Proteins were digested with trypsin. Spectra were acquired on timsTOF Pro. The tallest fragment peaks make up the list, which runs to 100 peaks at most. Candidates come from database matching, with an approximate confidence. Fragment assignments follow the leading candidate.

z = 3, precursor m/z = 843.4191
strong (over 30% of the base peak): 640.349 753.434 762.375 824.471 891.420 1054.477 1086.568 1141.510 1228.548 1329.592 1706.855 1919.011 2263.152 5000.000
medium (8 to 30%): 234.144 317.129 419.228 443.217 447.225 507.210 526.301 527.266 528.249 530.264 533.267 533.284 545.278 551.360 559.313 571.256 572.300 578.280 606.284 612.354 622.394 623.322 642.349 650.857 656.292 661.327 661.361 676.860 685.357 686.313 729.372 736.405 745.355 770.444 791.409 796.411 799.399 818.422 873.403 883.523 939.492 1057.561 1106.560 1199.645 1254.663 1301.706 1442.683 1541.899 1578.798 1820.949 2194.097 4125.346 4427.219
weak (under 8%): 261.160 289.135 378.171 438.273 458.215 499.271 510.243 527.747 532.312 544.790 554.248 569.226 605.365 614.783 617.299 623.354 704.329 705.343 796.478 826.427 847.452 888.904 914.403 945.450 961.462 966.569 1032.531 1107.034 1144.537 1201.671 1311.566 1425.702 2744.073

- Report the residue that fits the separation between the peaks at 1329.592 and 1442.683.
  The residue matching the gap of 113.091 is leucine or isoleucine (L/I), residue mass 113.084.

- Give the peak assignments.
  234.14 -> y2 +SK, 419.23 -> y4 +NA, 533.27 -> y5 +N, 661.33 -> y6 +Q, 762.38 -> y7 +T, 891.42 -> y8 +E, 1054.48 -> y9 +Y, 527.75 -> y9^2, 1141.51 -> y10 +S, 571.26 -> y10^2, 1228.55 -> y11 +S, 614.78 -> y11^2, 1329.59 -> y12 +T, 1442.68 -> y13 +L, 1106.56 -> y20^2, 317.13 -> b3 +MAN, 527.27 -> b5 +PL, 640.35 -> b6 +L, 753.43 -> b7 +L, 824.47 -> b8 +A, 939.49 -> b9 +D, 1086.57 -> b10 +F, 1199.65 -> b11 +L, 745.36 -> y7-17, 873.40 -> y8-18, 1311.57 -> y12-18, 656.29 -> y12-18^2, 2194.10 -> y20-18, 510.24 -> b5-17, 623.32 -> b6-17, 736.41 -> b7-17, 289.14 -> a3, 499.27 -> a5, 612.35 -> a6, 796.48 -> a8, 261.16 -> int. FL, 438.27 -> int. NPLL, 447.23 -> int. LADF

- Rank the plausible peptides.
  MANPLLLADFLTSSYETQNNASK
Certainty: firm
Other possibilities: none
Probably mixed in: YVDEVVIGAPYSVTMELINHFK, charge 3, m/z 842.10; its peaks: 507.21 -> b4, 705.34 -> b6, 1578.80 -> y13, 1706.86 -> y15, 1919.01 -> y17